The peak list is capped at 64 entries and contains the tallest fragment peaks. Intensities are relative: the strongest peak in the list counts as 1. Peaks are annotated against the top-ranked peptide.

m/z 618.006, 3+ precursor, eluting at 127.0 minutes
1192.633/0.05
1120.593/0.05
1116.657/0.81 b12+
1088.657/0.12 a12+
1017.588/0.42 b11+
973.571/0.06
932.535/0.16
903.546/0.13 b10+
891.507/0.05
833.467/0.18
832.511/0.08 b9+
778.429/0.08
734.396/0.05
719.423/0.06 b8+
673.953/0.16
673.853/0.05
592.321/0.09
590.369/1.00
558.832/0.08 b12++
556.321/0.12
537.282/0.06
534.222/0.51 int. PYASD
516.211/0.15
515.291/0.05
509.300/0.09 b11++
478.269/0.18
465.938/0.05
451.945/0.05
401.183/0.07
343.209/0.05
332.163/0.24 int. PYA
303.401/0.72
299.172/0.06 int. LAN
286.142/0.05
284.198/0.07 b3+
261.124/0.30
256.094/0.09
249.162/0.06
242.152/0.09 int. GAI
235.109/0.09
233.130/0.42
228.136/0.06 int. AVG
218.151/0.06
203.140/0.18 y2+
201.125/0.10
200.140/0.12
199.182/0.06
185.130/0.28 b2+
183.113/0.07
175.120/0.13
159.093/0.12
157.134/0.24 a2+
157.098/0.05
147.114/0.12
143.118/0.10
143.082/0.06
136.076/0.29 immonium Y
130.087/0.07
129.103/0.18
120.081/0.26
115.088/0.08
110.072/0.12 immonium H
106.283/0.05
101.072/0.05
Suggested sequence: LAVGAIGHLANVPYASDLA
Match probability: 0.90
Modifications: none; Elemental formula: C84H134N22O25; Intensity explained: 39%; Cleavages seen: 8 of 18; From protein: AT02348p (UQCR-C2, Q9VV75); Position in protein: 422-440; Protein's organism: Drosophila melanogaster; Neutral mass: 1850.996 Da

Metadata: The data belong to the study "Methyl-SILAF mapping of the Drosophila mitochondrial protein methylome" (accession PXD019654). Sample source (organism): Drosophila melanogaster. Cleaved with trypsin. Fragmentation method: HCD.